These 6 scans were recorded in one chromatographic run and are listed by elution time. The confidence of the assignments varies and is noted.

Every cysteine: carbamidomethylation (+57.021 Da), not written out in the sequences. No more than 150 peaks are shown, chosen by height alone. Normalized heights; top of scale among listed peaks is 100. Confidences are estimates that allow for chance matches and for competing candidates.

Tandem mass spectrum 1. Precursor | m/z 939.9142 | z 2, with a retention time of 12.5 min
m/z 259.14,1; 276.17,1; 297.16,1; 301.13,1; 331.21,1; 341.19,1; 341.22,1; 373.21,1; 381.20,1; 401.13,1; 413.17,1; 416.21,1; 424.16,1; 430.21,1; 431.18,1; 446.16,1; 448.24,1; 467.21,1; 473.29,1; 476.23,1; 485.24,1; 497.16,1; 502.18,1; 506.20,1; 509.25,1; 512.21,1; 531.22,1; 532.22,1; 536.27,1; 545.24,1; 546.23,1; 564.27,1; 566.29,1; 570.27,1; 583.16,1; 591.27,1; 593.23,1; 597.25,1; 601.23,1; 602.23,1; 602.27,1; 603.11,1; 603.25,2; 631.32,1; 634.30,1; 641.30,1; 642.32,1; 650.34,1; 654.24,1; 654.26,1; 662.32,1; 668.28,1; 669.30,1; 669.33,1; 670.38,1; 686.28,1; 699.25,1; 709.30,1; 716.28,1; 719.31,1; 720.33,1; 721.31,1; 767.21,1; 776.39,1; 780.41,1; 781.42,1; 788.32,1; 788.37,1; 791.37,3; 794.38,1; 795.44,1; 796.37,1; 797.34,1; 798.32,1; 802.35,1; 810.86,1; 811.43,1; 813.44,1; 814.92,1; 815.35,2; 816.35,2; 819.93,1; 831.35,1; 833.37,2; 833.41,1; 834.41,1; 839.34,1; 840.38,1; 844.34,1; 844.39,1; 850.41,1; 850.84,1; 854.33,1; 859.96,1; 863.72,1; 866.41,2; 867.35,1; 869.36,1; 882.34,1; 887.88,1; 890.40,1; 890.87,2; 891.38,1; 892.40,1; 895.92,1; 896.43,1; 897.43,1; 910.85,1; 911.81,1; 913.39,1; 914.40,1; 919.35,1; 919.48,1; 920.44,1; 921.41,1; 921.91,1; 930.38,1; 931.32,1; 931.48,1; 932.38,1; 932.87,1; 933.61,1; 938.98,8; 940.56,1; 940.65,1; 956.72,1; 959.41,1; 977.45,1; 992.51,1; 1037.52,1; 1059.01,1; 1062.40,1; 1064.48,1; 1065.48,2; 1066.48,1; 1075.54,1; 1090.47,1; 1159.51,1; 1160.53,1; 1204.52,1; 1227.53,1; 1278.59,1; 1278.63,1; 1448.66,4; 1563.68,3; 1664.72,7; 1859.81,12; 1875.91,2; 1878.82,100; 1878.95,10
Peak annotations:
- y6, 720.33
- y7, 791.37
- y8, 977.45
- y9, 1064.48
- y13, 1448.66
- y14, 1563.68
- y15, 1664.72
- b4, 431.18
- b7, 716.28
- b8, 815.35
- y3-NH3, 430.21
- b4-H2O, 413.17
- b7-NH3, 699.25
- b8-H2O, 797.34
- b8-NH3, 798.32
- parent, 1878.82
- b8 isotope, 816.35
Top candidate: VDTN(deam)GNNVSWASADHYK
Probability: 90%
Protein match: Outer membrane autotransporter barrel domain protein (Amuc_1723, B2UMI5)

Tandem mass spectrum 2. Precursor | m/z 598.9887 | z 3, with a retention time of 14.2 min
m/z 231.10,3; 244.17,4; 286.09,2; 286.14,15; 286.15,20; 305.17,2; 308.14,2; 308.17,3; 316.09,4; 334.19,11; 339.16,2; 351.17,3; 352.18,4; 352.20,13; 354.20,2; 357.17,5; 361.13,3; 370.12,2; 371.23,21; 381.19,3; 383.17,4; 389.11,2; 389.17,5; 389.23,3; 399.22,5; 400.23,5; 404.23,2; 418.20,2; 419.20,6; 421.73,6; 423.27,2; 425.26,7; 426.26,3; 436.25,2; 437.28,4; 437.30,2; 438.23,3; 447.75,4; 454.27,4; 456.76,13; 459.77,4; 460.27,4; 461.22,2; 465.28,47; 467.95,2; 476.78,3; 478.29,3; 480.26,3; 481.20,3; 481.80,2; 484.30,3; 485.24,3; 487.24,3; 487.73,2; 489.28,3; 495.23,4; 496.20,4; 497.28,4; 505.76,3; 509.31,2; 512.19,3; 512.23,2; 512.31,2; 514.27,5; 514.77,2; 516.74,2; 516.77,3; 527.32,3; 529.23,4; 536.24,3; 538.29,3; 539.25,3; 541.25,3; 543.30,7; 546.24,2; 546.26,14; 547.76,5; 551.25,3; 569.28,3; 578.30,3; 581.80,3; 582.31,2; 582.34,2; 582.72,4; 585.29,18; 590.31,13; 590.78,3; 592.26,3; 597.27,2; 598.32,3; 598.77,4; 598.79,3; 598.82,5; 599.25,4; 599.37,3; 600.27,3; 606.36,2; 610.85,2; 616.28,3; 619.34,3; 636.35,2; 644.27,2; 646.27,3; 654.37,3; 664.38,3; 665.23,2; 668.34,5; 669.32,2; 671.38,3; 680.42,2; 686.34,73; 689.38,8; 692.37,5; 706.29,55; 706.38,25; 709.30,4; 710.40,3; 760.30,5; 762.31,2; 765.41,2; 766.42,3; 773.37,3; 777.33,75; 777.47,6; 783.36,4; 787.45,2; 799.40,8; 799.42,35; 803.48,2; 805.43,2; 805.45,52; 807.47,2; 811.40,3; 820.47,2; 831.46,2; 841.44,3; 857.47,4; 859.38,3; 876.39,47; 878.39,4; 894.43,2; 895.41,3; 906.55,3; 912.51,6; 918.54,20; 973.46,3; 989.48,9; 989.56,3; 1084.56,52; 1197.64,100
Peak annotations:
- y3, 418.20
- y4, 546.26
- y5, 706.29
- y6, 777.33
- y6++, 389.17
- y7, 876.39
- y8, 989.48
- b3, 352.20
- b4, 465.28
- b7, 706.38
- b8, 805.45
- b9, 918.54
- b9++, 459.77
- b10++, 509.31
- y2-H2O, 286.15
- y4-NH3, 529.23
- y6-NH3, 760.30
- b3-H2O, 334.19
- b8-H2O, 787.45
- a4, 437.28
- PSGVI internal, 454.27
- b9++ isotope, 460.27
Top candidate: ITHIPSGVIVACQNER with an M+1 precursor
Probability: 90%
Protein match: Peptide chain release factor 2 (prfB, B2UMD9)

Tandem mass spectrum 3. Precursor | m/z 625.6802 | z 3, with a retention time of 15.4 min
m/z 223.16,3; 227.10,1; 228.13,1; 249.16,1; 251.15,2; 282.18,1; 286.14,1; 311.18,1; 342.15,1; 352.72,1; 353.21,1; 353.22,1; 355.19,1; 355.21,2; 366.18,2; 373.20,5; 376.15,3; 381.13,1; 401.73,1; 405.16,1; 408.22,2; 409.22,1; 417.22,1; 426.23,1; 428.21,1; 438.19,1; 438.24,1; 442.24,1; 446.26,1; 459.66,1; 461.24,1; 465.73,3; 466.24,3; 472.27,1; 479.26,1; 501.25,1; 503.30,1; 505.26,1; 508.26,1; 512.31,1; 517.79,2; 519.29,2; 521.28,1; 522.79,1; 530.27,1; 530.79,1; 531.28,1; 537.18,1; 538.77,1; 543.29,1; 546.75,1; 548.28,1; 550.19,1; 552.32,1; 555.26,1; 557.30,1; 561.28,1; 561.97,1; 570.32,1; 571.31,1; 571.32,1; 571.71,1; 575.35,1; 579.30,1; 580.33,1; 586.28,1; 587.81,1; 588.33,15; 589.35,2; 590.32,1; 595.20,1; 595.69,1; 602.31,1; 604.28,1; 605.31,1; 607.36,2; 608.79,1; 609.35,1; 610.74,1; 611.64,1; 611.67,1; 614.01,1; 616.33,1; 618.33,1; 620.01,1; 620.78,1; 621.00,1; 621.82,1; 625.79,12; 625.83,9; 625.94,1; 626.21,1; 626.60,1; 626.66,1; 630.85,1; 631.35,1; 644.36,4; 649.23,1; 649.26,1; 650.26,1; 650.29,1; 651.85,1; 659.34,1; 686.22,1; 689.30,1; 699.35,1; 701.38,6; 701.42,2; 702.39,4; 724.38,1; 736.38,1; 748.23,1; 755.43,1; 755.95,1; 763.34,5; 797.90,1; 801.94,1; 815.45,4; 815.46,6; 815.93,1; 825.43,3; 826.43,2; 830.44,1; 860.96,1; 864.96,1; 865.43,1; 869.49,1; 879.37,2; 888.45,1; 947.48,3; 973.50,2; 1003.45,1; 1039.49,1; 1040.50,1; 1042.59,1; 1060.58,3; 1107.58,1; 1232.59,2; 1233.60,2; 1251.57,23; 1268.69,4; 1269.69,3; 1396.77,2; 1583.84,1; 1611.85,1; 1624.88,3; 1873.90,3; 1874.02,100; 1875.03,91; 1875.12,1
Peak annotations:
- y6, 588.33
- y7, 701.42
- y8, 815.46
- y10, 1042.59
- y12, 1268.69
- y13, 1396.77
- y14++, 755.43
- y15, 1624.88
- y16++, 869.49
- b2, 251.15
- b3, 366.18
- b4, 479.26
- b5, 607.36
- b7++, 417.22
- b8, 947.48
- b9, 1060.58
- b9++, 530.79
- b10++, 587.81
- b11++, 644.36
- b15++, 815.45
- b16++, 864.96
- y6-H2O, 570.32
- y6-NH3, 571.31
- y16-NH3++, 860.96
- b5-H2O, 589.35
- b5-NH3, 590.32
- b7-H2O++, 408.22
- b8-NH3++, 465.73
- b10-NH3++, 579.30
- b15-H2O, 1611.85
- a2, 223.16
- parent-NH3+++, 620.01
- parent, 1875.03
- y12 isotope, 1269.69
Top candidate: HIDIKPENINLPSGTVK
Probability: 99%
Protein match: Glucosamine-6-phosphate deaminase (nagB, B2UN29)

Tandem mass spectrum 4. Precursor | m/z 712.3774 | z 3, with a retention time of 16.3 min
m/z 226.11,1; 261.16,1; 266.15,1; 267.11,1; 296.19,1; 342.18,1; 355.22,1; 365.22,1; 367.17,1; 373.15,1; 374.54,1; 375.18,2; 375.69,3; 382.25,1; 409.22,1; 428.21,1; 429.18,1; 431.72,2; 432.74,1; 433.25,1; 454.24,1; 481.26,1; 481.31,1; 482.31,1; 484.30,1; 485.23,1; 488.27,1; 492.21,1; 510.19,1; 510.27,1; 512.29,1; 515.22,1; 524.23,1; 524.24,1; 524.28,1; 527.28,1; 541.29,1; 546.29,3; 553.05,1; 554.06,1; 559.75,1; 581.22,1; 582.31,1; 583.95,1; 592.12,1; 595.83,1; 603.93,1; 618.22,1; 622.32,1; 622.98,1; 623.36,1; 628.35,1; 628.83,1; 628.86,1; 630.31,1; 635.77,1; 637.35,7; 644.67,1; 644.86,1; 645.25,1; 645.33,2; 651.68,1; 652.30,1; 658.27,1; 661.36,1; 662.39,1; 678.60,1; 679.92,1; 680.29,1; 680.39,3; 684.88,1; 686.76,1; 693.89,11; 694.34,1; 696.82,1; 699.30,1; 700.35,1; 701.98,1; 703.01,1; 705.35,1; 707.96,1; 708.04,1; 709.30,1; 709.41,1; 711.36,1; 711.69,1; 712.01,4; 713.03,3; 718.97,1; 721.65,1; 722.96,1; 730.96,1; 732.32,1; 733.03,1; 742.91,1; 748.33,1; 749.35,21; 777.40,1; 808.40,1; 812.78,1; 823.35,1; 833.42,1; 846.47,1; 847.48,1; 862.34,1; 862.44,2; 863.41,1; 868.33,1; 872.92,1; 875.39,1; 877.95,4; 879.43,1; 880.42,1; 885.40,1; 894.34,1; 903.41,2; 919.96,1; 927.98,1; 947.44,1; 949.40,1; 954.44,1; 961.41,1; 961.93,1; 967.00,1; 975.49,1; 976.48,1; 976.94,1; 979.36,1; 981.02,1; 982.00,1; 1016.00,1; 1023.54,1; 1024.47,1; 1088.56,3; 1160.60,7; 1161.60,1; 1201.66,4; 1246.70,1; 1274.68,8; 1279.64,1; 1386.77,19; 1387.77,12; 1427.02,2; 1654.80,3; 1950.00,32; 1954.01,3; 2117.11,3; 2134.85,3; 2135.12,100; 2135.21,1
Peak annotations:
- y3, 409.22
- y4, 524.24
- y5, 652.30
- y6, 749.35
- y6++, 375.18
- y7, 862.44
- y7++, 431.72
- y8++, 488.27
- y18, 1950.00
- b4, 382.25
- b5, 481.31
- b7++, 355.22
- b8, 846.47
- b9++, 481.26
- b12, 1160.60
- b13++, 637.35
- b14, 1386.77
- b14++, 693.89
- y13-NH3++, 705.35
- b3-NH3, 266.15
- b4-NH3, 365.22
- b13-NH3++, 628.83
- b14-H2O++, 684.88
- parent, 2135.12
- EH internal, 267.11
- b12 isotope, 1161.60
- b14 isotope, 1387.77
Top candidate: GKPVVVEHN(deam)GAALLPQDFSR
Probability: 75%
Could also be: anything else - 25%

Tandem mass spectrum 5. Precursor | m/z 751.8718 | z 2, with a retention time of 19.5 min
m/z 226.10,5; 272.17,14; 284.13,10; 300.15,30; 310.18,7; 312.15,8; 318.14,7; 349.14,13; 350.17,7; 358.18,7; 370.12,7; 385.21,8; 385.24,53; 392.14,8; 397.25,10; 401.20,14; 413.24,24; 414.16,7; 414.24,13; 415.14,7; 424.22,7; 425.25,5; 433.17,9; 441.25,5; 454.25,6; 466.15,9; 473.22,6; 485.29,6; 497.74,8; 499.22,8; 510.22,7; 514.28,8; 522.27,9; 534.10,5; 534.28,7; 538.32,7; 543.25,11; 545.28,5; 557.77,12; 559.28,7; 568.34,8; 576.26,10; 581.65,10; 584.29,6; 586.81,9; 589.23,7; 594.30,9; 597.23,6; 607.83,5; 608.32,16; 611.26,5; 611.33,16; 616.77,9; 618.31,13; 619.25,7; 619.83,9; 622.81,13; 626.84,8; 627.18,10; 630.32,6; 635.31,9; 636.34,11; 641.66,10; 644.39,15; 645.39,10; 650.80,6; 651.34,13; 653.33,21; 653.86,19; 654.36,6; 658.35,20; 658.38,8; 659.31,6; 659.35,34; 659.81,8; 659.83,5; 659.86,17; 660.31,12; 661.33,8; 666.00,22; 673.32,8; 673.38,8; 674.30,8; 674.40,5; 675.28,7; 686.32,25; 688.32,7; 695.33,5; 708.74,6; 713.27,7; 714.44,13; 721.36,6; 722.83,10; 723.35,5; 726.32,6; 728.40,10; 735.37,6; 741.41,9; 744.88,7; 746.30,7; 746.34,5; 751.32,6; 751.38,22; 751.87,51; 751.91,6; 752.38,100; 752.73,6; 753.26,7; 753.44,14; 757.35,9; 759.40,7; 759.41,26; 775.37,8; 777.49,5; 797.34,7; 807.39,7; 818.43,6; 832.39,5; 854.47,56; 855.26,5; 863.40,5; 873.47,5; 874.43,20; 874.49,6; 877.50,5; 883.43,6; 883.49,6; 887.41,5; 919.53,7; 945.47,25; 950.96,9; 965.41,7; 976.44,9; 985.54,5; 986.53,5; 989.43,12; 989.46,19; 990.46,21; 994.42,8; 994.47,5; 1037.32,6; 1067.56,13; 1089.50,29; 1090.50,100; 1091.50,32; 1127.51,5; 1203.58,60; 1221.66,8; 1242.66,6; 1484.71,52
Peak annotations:
- y5, 545.28
- y6, 658.35
- y7, 759.41
- y8, 874.43
- y9, 989.46
- y10, 1090.50
- y11, 1203.58
- y12++, 659.81
- y13++, 695.33
- b3, 300.15
- b4, 413.24
- b5, 514.28
- y12-H2O++, 650.80
- y13-H2O++, 686.32
- b7-H2O, 726.32
- a4, 385.24
- parent++, 751.87
- TLN(-nh3) internal, 312.15
- ADIT internal, 401.20
- b4 isotope, 414.24
- y10 isotope, 1091.50
Top candidate: IADITDDTLN(-nh3)GMIK
Probability: 70%
Could also be: anything else - 30%

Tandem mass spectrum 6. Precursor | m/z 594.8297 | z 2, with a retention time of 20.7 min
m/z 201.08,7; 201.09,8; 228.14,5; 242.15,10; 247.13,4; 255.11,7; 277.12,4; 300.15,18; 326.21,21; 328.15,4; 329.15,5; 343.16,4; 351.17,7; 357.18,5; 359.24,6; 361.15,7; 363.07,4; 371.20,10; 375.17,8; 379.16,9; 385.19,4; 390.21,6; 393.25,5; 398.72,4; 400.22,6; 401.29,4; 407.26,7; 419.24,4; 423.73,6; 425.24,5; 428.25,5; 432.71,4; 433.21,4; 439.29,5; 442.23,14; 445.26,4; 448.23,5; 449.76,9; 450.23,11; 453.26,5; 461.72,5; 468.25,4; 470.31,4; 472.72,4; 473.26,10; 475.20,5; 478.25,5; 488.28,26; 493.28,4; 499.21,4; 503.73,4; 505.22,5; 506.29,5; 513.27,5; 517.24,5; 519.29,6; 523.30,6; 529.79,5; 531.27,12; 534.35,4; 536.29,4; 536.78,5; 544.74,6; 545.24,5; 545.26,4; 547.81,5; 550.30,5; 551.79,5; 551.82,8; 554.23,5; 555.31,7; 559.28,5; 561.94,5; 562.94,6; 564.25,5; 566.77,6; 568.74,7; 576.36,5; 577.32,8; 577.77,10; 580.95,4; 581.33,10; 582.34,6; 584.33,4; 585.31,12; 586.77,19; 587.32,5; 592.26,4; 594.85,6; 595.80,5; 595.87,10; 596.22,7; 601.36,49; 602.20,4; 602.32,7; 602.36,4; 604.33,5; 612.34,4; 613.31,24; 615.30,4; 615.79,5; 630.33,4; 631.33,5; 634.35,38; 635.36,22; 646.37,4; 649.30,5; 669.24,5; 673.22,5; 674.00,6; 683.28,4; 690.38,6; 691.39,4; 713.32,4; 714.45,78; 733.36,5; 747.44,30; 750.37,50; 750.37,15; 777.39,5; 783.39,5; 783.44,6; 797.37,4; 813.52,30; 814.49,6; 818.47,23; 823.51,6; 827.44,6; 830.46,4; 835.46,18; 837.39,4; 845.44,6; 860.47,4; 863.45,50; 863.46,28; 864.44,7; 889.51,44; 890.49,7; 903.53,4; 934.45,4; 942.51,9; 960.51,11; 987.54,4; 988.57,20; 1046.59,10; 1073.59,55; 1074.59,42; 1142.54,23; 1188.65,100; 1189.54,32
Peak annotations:
- y4, 577.32
- y5, 634.35
- y6, 747.44
- y7, 818.47
- y8, 889.51
- y8++, 445.26
- y9, 988.57
- b2, 201.09
- b3, 300.15
- b4, 371.20
- b5, 442.23
- b6, 555.31
- b7, 612.34
- y5 isotope, 635.36
Top candidate: AEVAALGW(diox)VIK
Probability: 85%
Could also be: anything else - 15%
Protein match: Cysteine--tRNA ligase (cysS, B2UQX2)

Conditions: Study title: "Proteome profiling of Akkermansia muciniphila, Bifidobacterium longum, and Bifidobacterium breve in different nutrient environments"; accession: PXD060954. Sample: Akkermansia muciniphila ATCC BAA-835. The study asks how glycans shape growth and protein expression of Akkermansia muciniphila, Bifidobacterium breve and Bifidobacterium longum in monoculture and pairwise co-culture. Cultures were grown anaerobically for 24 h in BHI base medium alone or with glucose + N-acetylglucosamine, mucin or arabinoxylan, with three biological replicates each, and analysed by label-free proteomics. The proteins were cleaved with trypsin. Instrument: timsTOF Pro.